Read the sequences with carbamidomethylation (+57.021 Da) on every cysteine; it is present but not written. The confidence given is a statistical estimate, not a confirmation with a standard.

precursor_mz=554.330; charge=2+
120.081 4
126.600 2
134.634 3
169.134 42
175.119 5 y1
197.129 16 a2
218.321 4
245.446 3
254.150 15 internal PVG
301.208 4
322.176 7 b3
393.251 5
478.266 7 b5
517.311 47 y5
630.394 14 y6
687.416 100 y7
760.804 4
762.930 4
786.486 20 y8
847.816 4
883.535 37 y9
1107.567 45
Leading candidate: (pyro)-QIPVGLSALAR
Posterior probability: 99%
Molecular formula: C50H86N14O14
Theoretical neutral mass: 1106.6448 Da
Intensity explained: 69%
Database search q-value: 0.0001
Protein match: SFRICE_001244 (LOC118271247, A0A2H1V8B2)
Protein's organism: Spodoptera frugiperda
Measured neutral mass: 1106.645 Da
Order taken from the database: Q1-I2, S7-A10

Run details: The study's record names Spodoptera frugiperda and Trichoplusia ni. Sample conditions: strain: High Five; material: cells; extract: tryptic peptides, high pH reversed-phase prefractionated; method: MaxQuant Andromeda peak list, HCD FTMS. Proteins were cut into peptides with trypsin. Charge deconvolution was applied to those fragments whose charge was readable.